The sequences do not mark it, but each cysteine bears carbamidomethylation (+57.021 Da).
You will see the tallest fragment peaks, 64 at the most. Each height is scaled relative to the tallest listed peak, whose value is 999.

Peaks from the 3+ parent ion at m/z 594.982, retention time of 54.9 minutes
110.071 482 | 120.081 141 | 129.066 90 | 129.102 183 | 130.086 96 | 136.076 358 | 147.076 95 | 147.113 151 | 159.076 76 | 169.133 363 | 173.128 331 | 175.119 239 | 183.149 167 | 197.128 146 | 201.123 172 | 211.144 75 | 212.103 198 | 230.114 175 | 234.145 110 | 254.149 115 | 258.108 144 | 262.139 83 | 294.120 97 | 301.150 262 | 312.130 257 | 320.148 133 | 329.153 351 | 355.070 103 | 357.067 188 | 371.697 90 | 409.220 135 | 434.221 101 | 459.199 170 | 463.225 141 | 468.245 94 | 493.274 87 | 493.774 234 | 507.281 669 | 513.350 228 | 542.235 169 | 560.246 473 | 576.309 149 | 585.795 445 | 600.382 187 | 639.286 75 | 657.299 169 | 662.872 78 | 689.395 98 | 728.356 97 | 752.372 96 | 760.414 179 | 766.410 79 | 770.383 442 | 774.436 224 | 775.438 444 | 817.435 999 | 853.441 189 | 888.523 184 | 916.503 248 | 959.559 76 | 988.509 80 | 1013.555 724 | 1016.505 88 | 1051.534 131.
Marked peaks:
175.12 → y(1)
513.35 → y(4)
600.38 → y(5)
760.41 → y(6)
817.44 → y(7)
409.22 → y(7)^2
916.50 → y(8)
1013.56 → y(9)
507.28 → y(9)^2
662.87 → y(12)^2
312.13 → b(3)
459.20 → b(4)
560.25 → b(5)
657.30 → b(6)
329.15 → b(6)^2
770.38 → b(7)
434.22 → b(8)^2
294.12 → b(3)-H2O
542.24 → b(5)-H2O
639.29 → b(6)-H2O
320.15 → b(6)-H2O^2
752.37 → b(7)-H2O
147.08 → a(2)
169.13 → int. PV-CO
183.15 → int. PI-CO
197.13 → int. PV
211.14 → int. PI
254.15 → int. PVG
110.07 → Imm-H
120.08 → Imm-F
Candidate: SSHFTPIPVGCSPLKR
Match confidence: secure
Next best: none
Modified residues: only the fixed ones
Formula: C79H127N23O22S
Theoretical neutral mass: 1781.9247 Da
Matched intensity: 58%
Backbone bonds with an ion: 11 of 15
Protein: H/ACA ribonucleoprotein complex subunit CBF5 (A0A0F7SG67)
Organism: Phaffia rhodozyma
Precursor neutral mass: 1781.924 Da
Order not shown by the fragments: S1-H3, P13-K15
Further peaks fit a co-eluting peptide: SSYSNALSFSK, 2+, precursor 595.79. Ions: y(1) 147.11, y(2) 234.15, y(4) 468.25, y(7) 766.41, y(8) 853.44, y(9) 1016.51

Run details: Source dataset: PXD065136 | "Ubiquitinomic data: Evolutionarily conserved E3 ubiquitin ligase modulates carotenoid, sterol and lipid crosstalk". Source species: Phaffia rhodozyma. Conditions of this sample: strain: CBS 6938; material: cells; time: 12 h culture; extract: K-ε-GG ubiquitin remnant peptide enrichment. Digestion of the proteins employed trypsin. Data were collected with HCD fragmentation on Q Exactive HF-X.